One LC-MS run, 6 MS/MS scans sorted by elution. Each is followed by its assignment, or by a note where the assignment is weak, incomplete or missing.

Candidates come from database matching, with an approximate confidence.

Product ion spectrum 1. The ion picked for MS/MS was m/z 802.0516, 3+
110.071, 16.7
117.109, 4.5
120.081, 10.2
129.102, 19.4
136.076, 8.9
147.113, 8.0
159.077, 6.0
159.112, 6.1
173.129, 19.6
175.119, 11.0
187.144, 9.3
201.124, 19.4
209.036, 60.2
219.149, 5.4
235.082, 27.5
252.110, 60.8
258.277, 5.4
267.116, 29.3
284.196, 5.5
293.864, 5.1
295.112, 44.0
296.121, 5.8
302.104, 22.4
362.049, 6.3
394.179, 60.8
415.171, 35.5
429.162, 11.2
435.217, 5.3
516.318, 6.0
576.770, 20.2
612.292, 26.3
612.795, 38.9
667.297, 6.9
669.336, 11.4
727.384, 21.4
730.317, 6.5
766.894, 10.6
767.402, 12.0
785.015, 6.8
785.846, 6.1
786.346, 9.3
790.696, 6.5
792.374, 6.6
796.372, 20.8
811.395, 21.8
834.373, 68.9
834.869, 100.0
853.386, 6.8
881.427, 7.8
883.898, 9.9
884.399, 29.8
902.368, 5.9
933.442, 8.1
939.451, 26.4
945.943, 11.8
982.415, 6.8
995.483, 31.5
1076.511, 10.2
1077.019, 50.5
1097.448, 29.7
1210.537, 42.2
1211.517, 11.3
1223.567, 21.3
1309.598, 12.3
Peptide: NHYVEGGDAGNRENFIN(+0.98)ELVR
Posterior probability: 0.45
Also possible: NHYVEGGDAGN(+0.98)RENFINELVR (0.25); NHYVEGGDAGNREN(+0.98)FINELVR (0.20)
Peaks accounted for under the best match:
110.071, 16.7 "immonium H"
117.109, 4.5 "?"
120.081, 10.2 "immonium F"
129.102, 19.4 "?"
136.076, 8.9 "immonium Y"
147.113, 8.0 "?"
159.077, 6.0 "?"
159.112, 6.1 "?"
173.129, 19.6 "?"
175.119, 11.0 "y1"
187.144, 9.3 "?"
201.124, 19.4 "?"
209.036, 60.2 "?"
219.149, 5.4 "?"
235.082, 27.5 "b2-NH3"
252.110, 60.8 "b2"
258.277, 5.4 "?"
267.116, 29.3 "?"
284.196, 5.5 "?"
293.864, 5.1 "?"
295.112, 44.0 "?"
296.121, 5.8 "?"
302.104, 22.4 "?"
362.049, 6.3 "?"
394.179, 60.8 "?"
415.171, 35.5 "b3"
429.162, 11.2 "?"
435.217, 5.3 "?"
516.318, 6.0 "y4"
576.770, 20.2 "?"
612.292, 26.3 "?"
612.795, 38.9 "?"
667.297, 6.9 "?"
669.336, 11.4 "?"
727.384, 21.4 "?"
730.317, 6.5 "?"
766.894, 10.6 "y13²⁺"
767.402, 12.0 "y13²⁺ 13C"
785.015, 6.8 "?"
785.846, 6.1 "?"
786.346, 9.3 "?"
790.696, 6.5 "?"
792.374, 6.6 "?"
796.372, 20.8 "precursor-NH3³⁺"
811.395, 21.8 "?"
834.373, 68.9 "?"
834.869, 100.0 "?"
853.386, 6.8 "?"
881.427, 7.8 "y16²⁺"
883.898, 9.9 "?"
884.399, 29.8 "?"
902.368, 5.9 "?"
933.442, 8.1 "?"
939.451, 26.4 "?"
945.943, 11.8 "y17²⁺"
982.415, 6.8 "b10-H2O"
995.483, 31.5 "y18²⁺"
1076.511, 10.2 "?"
1077.019, 50.5 "y19²⁺"
1097.448, 29.7 "?"
1210.537, 42.2 "?"
1211.517, 11.3 "?"
1223.567, 21.3 "?"
1309.598, 12.3 "?"

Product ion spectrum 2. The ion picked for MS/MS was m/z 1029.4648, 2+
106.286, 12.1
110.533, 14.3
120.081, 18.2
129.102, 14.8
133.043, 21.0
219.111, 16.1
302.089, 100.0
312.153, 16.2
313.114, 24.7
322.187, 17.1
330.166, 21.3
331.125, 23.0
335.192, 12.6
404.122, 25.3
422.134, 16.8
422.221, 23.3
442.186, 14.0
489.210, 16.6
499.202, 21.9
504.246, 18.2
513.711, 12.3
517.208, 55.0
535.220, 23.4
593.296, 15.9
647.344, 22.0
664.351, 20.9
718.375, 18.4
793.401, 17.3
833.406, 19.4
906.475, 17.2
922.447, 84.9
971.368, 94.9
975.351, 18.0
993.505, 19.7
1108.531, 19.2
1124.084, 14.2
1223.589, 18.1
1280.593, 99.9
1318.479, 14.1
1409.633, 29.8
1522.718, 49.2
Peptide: SSC(+57.02)SILEGDN(+0.98)SLEELSTSK with an M+1 precursor
Posterior probability: 0.90
Formula: C82H137N21O38S; Monoisotopic mass: 2055.9154 Da; Intensity explained: 44%; Bonds covered: 11 of 18
Peaks accounted for:
106.286, 12.1 "?"
110.533, 14.3 "?"
120.081, 18.2 "?"
129.102, 14.8 "y1-H2O"
133.043, 21.0 "immonium C(cam)"
219.111, 16.1 "?"
302.089, 100.0 "?"
312.153, 16.2 "internal SLE-H2O"
313.114, 24.7 "?"
322.187, 17.1 "?"
330.166, 21.3 "internal SLE"
331.125, 23.0 "?"
335.192, 12.6 "y3"
404.122, 25.3 "b4-H2O"
422.134, 16.8 "b4"
422.221, 23.3 "y4"
442.186, 14.0 "?"
489.210, 16.6 "?"
499.202, 21.9 "?"
504.246, 18.2 "?"
513.711, 12.3 "?"
517.208, 55.0 "b5-H2O"
535.220, 23.4 "b5"
593.296, 15.9 "?"
647.344, 22.0 "?"
664.351, 20.9 "y6"
718.375, 18.4 "?"
793.401, 17.3 "y7"
833.406, 19.4 "?"
906.475, 17.2 "y8"
922.447, 84.9 "?"
971.368, 94.9 "?"
975.351, 18.0 "?"
993.505, 19.7 "y9"
1108.531, 19.2 "y10"
1124.084, 14.2 "?"
1223.589, 18.1 "?"
1280.593, 99.9 "y12"
1318.479, 14.1 "?"
1409.633, 29.8 "y13"
1522.718, 49.2 "y14"

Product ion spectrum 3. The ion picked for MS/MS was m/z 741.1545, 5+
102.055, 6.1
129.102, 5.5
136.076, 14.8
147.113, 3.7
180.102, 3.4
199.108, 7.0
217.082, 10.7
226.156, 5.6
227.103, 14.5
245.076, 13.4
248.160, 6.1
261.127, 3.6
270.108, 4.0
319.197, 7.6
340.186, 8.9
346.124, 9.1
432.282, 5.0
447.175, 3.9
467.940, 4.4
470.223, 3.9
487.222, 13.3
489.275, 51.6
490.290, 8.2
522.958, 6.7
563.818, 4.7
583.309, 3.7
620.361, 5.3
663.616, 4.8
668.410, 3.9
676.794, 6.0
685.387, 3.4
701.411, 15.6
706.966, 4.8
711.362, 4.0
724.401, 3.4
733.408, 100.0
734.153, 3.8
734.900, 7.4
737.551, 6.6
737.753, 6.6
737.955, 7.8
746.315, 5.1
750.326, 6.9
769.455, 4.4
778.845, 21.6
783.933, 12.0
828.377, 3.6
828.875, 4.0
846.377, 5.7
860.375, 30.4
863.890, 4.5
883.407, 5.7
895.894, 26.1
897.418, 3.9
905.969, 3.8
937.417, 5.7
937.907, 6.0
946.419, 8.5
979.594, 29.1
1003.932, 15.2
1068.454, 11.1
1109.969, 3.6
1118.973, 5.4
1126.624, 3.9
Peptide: KPEDIGAGDQGHM(+15.99)FGYATDETPELM(+15.99)PLTHVLATK
Posterior probability: 0.75
Peaks accounted for:
102.055, 6.1 "immonium E"
129.102, 5.5 "y1-H2O"
136.076, 14.8 "immonium Y"
147.113, 3.7 "y1"
180.102, 3.4 "?"
199.108, 7.0 "internal TP"
217.082, 10.7 "internal TD"
226.156, 5.6 "b2"
227.103, 14.5 "b4-NH3²⁺"
245.076, 13.4 "internal ED"
248.160, 6.1 "y2"
261.127, 3.6 "internal LM(+15.99)"
270.108, 4.0 "?"
319.197, 7.6 "y3"
340.186, 8.9 "internal PEL"
346.124, 9.1 "internal TDE"
432.282, 5.0 "y4"
447.175, 3.9 "internal TDET"
467.940, 4.4 "?"
470.223, 3.9 "b4"
487.222, 13.3 "internal PELM(+15.99)"
489.275, 51.6 "y13³⁺"
490.290, 8.2 "?"
522.958, 6.7 "y14³⁺"
563.818, 4.7 "y10²⁺"
583.309, 3.7 "b5"
620.361, 5.3 "y11²⁺"
663.616, 4.8 "?"
668.410, 3.9 "y6"
676.794, 6.0 "b13²⁺"
685.387, 3.4 "?"
701.411, 15.6 "y13-CH4SO²⁺"
706.966, 4.8 "?"
711.362, 4.0 "b7"
724.401, 3.4 "y13-H2O²⁺"
733.408, 100.0 "y13²⁺"
734.153, 3.8 "?"
734.900, 7.4 "?"
737.551, 6.6 "precursor-H2O⁵⁺"
737.753, 6.6 "precursor-NH3⁵⁺"
737.955, 7.8 "precursor-NH3⁵⁺ 13C"
746.315, 5.1 "b21³⁺"
750.326, 6.9 "b14²⁺"
769.455, 4.4 "y7"
778.845, 21.6 "b15²⁺"
783.933, 12.0 "y14²⁺"
828.377, 3.6 "?"
828.875, 4.0 "?"
846.377, 5.7 "?"
860.375, 30.4 "b16²⁺"
863.890, 4.5 "?"
883.407, 5.7 "b9"
895.894, 26.1 "b17²⁺"
897.418, 3.9 "?"
905.969, 3.8 "y16²⁺"
937.417, 5.7 "b18-H2O²⁺"
937.907, 6.0 "b18-NH3²⁺"
946.419, 8.5 "b18²⁺"
979.594, 29.1 "y9"
1003.932, 15.2 "b19²⁺"
1068.454, 11.1 "b20²⁺"
1109.969, 3.6 "b21-H2O²⁺"
1118.973, 5.4 "b21²⁺"
1126.624, 3.9 "y10"

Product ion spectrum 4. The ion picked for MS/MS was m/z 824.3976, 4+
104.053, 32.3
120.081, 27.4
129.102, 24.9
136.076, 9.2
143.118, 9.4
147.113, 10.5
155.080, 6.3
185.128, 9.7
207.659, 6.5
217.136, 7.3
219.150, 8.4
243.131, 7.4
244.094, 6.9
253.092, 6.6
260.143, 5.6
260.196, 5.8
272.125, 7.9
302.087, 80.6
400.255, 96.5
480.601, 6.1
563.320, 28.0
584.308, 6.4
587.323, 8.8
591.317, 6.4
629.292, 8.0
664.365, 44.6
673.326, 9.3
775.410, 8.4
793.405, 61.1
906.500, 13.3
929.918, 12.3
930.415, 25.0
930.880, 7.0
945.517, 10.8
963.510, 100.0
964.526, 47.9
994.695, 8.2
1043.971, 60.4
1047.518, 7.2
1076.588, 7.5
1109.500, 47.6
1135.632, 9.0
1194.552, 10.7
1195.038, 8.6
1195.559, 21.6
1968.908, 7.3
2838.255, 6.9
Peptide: MKNN(+0.98)AIVC(+57.02)NIGHFDNEIDMLGLETYPGVK with an M+1 precursor
Posterior probability: 0.40
Also possible: MKN(+0.98)NAIVC(+57.02)NIGHFDNEIDMLGLETYPGVK with an M+1 precursor (0.35); MKNNAIVC(+57.02)NIGHFDN(+0.98)EIDMLGLETYPGVK with an M+1 precursor (0.05); MKNNAIVC(+57.02)N(+0.98)IGHFDNEIDMLGLETYPGVK with an M+1 precursor (0.05)
Peaks accounted for under the best match:
104.053, 32.3 "immonium M"
120.081, 27.4 "immonium F"
129.102, 24.9 "y1-H2O"
136.076, 9.2 "immonium Y"
143.118, 9.4 "?"
147.113, 10.5 "y1"
155.080, 6.3 "internal PG"
185.128, 9.7 "internal AI"
207.659, 6.5 "?"
217.136, 7.3 "?"
219.150, 8.4 "?"
243.131, 7.4 "?"
244.094, 6.9 "internal NE"
253.092, 6.6 "?"
260.143, 5.6 "b2"
260.196, 5.8 "?"
272.125, 7.9 "?"
302.087, 80.6 "?"
400.255, 96.5 "y4"
480.601, 6.1 "?"
563.320, 28.0 "y5"
584.308, 6.4 "?"
587.323, 8.8 "?"
591.317, 6.4 "?"
629.292, 8.0 "?"
664.365, 44.6 "y6"
673.326, 9.3 "b6"
775.410, 8.4 "y7-H2O"
793.405, 61.1 "y7"
906.500, 13.3 "y8"
929.918, 12.3 "b16²⁺"
930.415, 25.0 "b16²⁺ 13C"
930.880, 7.0 "?"
945.517, 10.8 "y9-H2O"
963.510, 100.0 "y9"
964.526, 47.9 "?"
994.695, 8.2 "?"
1043.971, 60.4 "b18²⁺"
1047.518, 7.2 "?"
1076.588, 7.5 "y10"
1109.500, 47.6 "b19²⁺"
1135.632, 9.0 "?"
1194.552, 10.7 "b21²⁺"
1195.038, 8.6 "?"
1195.559, 21.6 "?"
1968.908, 7.3 "?"
2838.255, 6.9 "?"

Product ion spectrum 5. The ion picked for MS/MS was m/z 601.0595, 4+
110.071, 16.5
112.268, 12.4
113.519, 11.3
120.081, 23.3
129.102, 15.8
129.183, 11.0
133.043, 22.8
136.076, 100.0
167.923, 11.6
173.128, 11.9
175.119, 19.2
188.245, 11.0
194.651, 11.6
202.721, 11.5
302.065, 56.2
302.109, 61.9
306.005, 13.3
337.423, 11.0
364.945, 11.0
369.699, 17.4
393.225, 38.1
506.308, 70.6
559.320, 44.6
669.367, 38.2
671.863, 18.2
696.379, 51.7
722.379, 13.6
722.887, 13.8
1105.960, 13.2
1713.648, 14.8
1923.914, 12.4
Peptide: HLAALYC(+57.02)GATSGFELIHGLVDR with an M+1 precursor
Posterior probability: 0.90
Formula: C107H166N30O31S; Monoisotopic mass: 2399.2056 Da; Intensity explained: 60%; Bonds covered: 8 of 21; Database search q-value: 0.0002
Peaks accounted for:
110.071, 16.5 "immonium H"
112.268, 12.4 "?"
113.519, 11.3 "?"
120.081, 23.3 "immonium F"
129.102, 15.8 "?"
129.183, 11.0 "?"
133.043, 22.8 "immonium C(cam)"
136.076, 100.0 "immonium Y"
167.923, 11.6 "?"
173.128, 11.9 "?"
175.119, 19.2 "y1"
188.245, 11.0 "?"
194.651, 11.6 "?"
202.721, 11.5 "?"
302.065, 56.2 "?"
302.109, 61.9 "?"
306.005, 13.3 "?"
337.423, 11.0 "?"
364.945, 11.0 "?"
369.699, 17.4 "?"
393.225, 38.1 "b4"
506.308, 70.6 "b5"
559.320, 44.6 "y5"
669.367, 38.2 "b6"
671.863, 18.2 "y12²⁺"
696.379, 51.7 "y6"
722.379, 13.6 "y13²⁺"
722.887, 13.8 "y13²⁺ 13C"
1105.960, 13.2 "?"
1713.648, 14.8 "?"
1923.914, 12.4 "?"

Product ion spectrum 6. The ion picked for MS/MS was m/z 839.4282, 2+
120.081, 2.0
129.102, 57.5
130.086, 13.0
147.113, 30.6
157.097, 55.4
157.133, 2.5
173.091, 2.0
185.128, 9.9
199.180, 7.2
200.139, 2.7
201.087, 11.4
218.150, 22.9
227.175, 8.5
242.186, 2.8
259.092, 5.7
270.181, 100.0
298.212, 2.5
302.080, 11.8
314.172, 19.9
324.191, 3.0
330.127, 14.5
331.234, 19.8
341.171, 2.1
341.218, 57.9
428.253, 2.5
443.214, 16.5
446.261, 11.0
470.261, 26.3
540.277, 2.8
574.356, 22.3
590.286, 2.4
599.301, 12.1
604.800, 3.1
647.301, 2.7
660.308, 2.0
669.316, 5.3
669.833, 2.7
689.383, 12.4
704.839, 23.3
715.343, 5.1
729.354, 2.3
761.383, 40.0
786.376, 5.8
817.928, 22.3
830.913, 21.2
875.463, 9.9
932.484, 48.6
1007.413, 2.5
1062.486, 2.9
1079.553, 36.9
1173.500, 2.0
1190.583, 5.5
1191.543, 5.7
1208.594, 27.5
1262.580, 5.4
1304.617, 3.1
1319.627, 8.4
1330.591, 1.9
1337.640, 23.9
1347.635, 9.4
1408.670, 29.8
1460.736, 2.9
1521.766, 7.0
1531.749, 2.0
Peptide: (+43.01)-ILAEEFGWDKDLAK
Posterior probability: 0.90
Formula: C77H116N18O24; Monoisotopic mass: 1676.8410 Da; Intensity explained: 89%; Bonds covered: 13 of 13; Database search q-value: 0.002
Peaks accounted for:
120.081, 2.0 "immonium F"
129.102, 57.5 "a1"
130.086, 13.0 "y1-NH3"
147.113, 30.6 "y1"
157.097, 55.4 "b1"
157.133, 2.5 "internal LA-CO"
173.091, 2.0 "internal AE-CO"
185.128, 9.9 "internal LA"
199.180, 7.2 "?"
200.139, 2.7 "y2-H2O"
201.087, 11.4 "internal AE"
218.150, 22.9 "y2"
227.175, 8.5 "?"
242.186, 2.8 "a2"
259.092, 5.7 "internal EE"
270.181, 100.0 "b2"
298.212, 2.5 "?"
302.080, 11.8 "?"
314.172, 19.9 "internal LAE"
324.191, 3.0 "?"
330.127, 14.5 "internal AEE"
331.234, 19.8 "y3"
341.171, 2.1 "?"
341.218, 57.9 "b3"
428.253, 2.5 "y4-H2O"
443.214, 16.5 "internal LAEE"
446.261, 11.0 "y4"
470.261, 26.3 "b4"
540.277, 2.8 "y9²⁺"
574.356, 22.3 "y5"
590.286, 2.4 "?"
599.301, 12.1 "b5"
604.800, 3.1 "y10²⁺"
647.301, 2.7 "?"
660.308, 2.0 "?"
669.316, 5.3 "y11²⁺"
669.833, 2.7 "?"
689.383, 12.4 "y6"
704.839, 23.3 "y12²⁺"
715.343, 5.1 "?"
729.354, 2.3 "?"
761.383, 40.0 "y13²⁺"
786.376, 5.8 "?"
817.928, 22.3 "?"
830.913, 21.2 "precursor-NH3²⁺"
875.463, 9.9 "y7"
932.484, 48.6 "y8"
1007.413, 2.5 "?"
1062.486, 2.9 "?"
1079.553, 36.9 "y9"
1173.500, 2.0 "?"
1190.583, 5.5 "y10-H2O"
1191.543, 5.7 "?"
1208.594, 27.5 "y10"
1262.580, 5.4 "?"
1304.617, 3.1 "?"
1319.627, 8.4 "y11-H2O"
1330.591, 1.9 "b11-NH3"
1337.640, 23.9 "y11"
1347.635, 9.4 "b11"
1408.670, 29.8 "y12"
1460.736, 2.9 "?"
1521.766, 7.0 "y13"
1531.749, 2.0 "b13"

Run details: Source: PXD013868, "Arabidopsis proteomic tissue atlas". Species: Arabidopsis thaliana. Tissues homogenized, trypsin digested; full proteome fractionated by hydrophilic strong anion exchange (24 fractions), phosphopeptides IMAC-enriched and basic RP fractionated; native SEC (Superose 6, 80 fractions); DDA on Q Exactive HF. The digestion used trypsin. Instrument and fragmentation method: Q Exactive HF, HCD.